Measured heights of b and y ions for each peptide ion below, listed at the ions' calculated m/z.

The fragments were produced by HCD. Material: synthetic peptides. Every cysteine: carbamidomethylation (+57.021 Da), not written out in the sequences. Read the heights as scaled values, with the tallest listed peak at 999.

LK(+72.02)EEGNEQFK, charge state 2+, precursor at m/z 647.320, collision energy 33
147.113 132 = y1
294.181 119 = y2
314.207 390 = b2
422.240 75 = y3
443.250 101 = b3
551.282 71 = y4
572.293 13 = b4
590.778 125 = y9^2
665.325 42 = y5
722.347 278 = y6
743.357 12 = b6
851.389 380 = y7
872.400 12 = b7
980.432 999 = y8
1147.527 10 = b9
1180.548 157 = y9

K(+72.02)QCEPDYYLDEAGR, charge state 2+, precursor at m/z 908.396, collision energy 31
175.119 159 = y1
232.140 104 = y2
303.178 175 = y3
329.182 892 = b2
432.220 258 = y4
493.733 5 = y8^2
547.247 193 = y5
578.734 5 = b8^2
599.772 45 = y10^2
618.255 5 = b4
660.331 167 = y6
664.294 32 = y11^2
692.790 32 = b10^2
715.308 6 = b5
792.830 3 = b12^2
823.394 240 = y7
986.458 278 = y8
1101.485 97 = y9
1198.537 999 = y10
1327.580 203 = y11
1487.611 1 = y12

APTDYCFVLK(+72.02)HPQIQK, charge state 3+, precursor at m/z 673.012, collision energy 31
147.113 486 = y1
169.097 540 = b2
270.145 353 = b3
275.171 235 = y2
307.187 93 = y5^2
375.716 63 = y6^2
385.172 150 = b4
388.255 145 = y3
475.775 97 = y7^2
516.314 55 = y4
532.317 95 = y8^2
548.235 20 = b5
581.851 60 = y9^2
613.367 999 = y5
655.385 119 = y10^2
750.426 653 = y6
815.390 10 = b13^2
816.932 5 = y12^2
871.932 14 = b14^2
935.961 29 = b15^2
950.542 246 = y7
1063.626 356 = y8
1162.694 109 = y9
1309.763 168 = y10
1632.857 9 = y12

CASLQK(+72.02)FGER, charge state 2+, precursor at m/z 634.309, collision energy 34
175.119 146 = y1
304.162 22 = y2
361.183 188 = y3
418.717 20 = y6^2
475.259 4 = y7^2
508.251 306 = y4
708.367 396 = y5
836.426 726 = y6
949.510 324 = y7
1036.542 999 = y8
1107.579 141 = y9

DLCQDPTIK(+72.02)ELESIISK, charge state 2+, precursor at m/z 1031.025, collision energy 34
147.113 270 = y1
229.118 515 = b2
234.145 662 = y2
347.229 520 = y3
460.313 179 = y4
547.345 477 = y5
676.388 246 = y6
715.411 145 = y12^2
789.472 304 = y7
918.514 482 = y8
1118.630 887 = y9
1231.714 230 = y10
1332.762 148 = y11
1429.815 999 = y12
1544.842 292 = y13
1672.900 51 = y14

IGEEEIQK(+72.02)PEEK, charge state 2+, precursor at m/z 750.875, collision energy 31
147.113 235 = y1
171.113 238 = b2
276.155 222 = y2
300.155 185 = b3
405.198 44 = y3
415.716 21 = y6^2
429.198 93 = b4
502.251 999 = y4
558.241 204 = b5
702.367 350 = y5
799.383 49 = b7
830.425 287 = y6
943.509 245 = y7
999.499 14 = b8
1072.552 214 = y8
1201.595 72 = y9
1225.595 39 = b10
1330.637 9 = y10
1387.659 127 = y11

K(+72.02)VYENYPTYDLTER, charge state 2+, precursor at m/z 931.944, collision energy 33
175.119 152 = y1
300.192 315 = b2
304.162 23 = y2
405.209 56 = y3
463.255 153 = b3
497.746 22 = y8^2
518.293 251 = y4
592.298 57 = b4
633.320 74 = y5
706.341 40 = b5
796.384 62 = y6
869.404 45 = b6
897.431 64 = y7
994.484 999 = y8
1157.547 226 = y9
1271.590 250 = y10
1400.633 176 = y11
1563.696 368 = y12
1662.765 36 = y13

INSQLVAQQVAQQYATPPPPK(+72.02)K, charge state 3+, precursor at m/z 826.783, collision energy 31
147.113 147 = y1
228.134 233 = b2
271.171 47 = y4^2
315.166 90 = b3
319.697 132 = y5^2
347.229 53 = y2
368.224 246 = y6^2
443.225 226 = b4
444.282 124 = y3
541.334 422 = y4
556.309 165 = b5
638.387 333 = y5
655.377 209 = b6
735.440 999 = y6
836.488 193 = y7
854.473 100 = b8
907.525 206 = y8
982.532 28 = b9
1070.588 105 = y9
1082.592 6 = y19^2
1152.637 30 = b11
1198.647 62 = y10
1280.696 25 = b12
1326.705 40 = y11
1397.742 56 = y12
1408.754 15 = b13
1496.811 6 = y13
1752.928 8 = y15
1823.965 6 = y16

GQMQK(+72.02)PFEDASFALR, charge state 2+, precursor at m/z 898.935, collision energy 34
175.119 81 = y1
186.087 180 = b2
288.203 19 = y2
317.128 42 = b3
359.240 18 = y3
445.186 27 = b4
506.309 14 = y4
576.788 17 = y10^2
593.341 18 = y5
645.302 35 = b5
664.378 136 = y6
676.846 18 = y11^2
779.405 62 = y7
889.424 19 = b7
908.447 43 = y8
1055.516 42 = y9
1152.568 999 = y10
1352.684 122 = y11
1480.743 30 = y12
1611.784 19 = y13

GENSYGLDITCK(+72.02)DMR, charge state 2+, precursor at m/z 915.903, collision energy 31
175.119 999 = y1
187.071 321 = b2
301.114 188 = b3
306.159 619 = y2
388.146 232 = b4
421.186 155 = y3
551.210 65 = b5
555.750 41 = y8^2
608.231 60 = b6
621.302 60 = y4
705.814 68 = b12^2
765.850 49 = y12^2
836.342 162 = b8
949.426 3 = b9
995.465 19 = y7
1210.505 23 = b11
1280.597 56 = y10

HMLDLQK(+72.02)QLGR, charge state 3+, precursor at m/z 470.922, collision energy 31
175.119 646 = y1
232.140 911 = y2
269.107 448 = b2
337.203 154 = y5^2
345.224 818 = y3
369.684 9 = b6^2
382.191 172 = b3
401.233 35 = y6^2
469.742 163 = b7^2
473.283 999 = y4
497.218 975 = b4
533.771 8 = b8^2
590.313 51 = b9^2
610.302 470 = b5
673.399 998 = y5
738.360 662 = b6
801.458 54 = y6
1029.569 9 = y8
1066.535 54 = b8